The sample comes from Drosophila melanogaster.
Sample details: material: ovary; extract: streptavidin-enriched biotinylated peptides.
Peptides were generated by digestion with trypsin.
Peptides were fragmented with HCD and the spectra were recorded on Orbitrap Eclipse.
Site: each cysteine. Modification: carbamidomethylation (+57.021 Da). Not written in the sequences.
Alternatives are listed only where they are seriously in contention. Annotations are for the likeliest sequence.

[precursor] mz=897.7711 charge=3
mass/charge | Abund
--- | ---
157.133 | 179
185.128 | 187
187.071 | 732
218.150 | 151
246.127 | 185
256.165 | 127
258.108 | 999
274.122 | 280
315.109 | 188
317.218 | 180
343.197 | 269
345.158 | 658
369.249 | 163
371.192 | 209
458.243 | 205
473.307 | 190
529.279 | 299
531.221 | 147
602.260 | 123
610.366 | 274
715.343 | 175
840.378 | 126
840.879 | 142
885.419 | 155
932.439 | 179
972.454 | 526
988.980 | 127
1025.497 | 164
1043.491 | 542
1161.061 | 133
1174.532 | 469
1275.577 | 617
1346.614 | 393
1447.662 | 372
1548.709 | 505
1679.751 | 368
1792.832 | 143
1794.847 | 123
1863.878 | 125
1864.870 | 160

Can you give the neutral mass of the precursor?
2690.291 Da, where the mass equals 3 times (m/z − 1.00728).

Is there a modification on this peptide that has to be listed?
No, nothing to report.

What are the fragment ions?
y2	218.150
y3	317.218
y5	473.307
y6	610.366
y8	885.419
y9	972.454
y10	1043.491
y11	1174.532
y12	1275.577
y13	1346.614
y14	1447.662
y15	1548.709
y16	1679.751
y16++	840.378
y17	1792.832
y18	1863.878
y18++	932.439
y19++	988.980
y22++	1161.061
b2	187.071
b3	258.108
b4	371.192
b5	531.221
b7	715.343
a4	343.197
internal-AI-CO	157.133
internal-AI	185.128
internal-IC-CO	246.127
internal-AIA	256.165
internal-IC	274.122
internal-AIC	345.158
internal-LAIA	369.249
internal-AICL	458.243
y16++ 13C	840.879
y18 13C	1864.870

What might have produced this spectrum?
  GEAICLAIALMTTATMASCDHGVVAK (confidence 99%)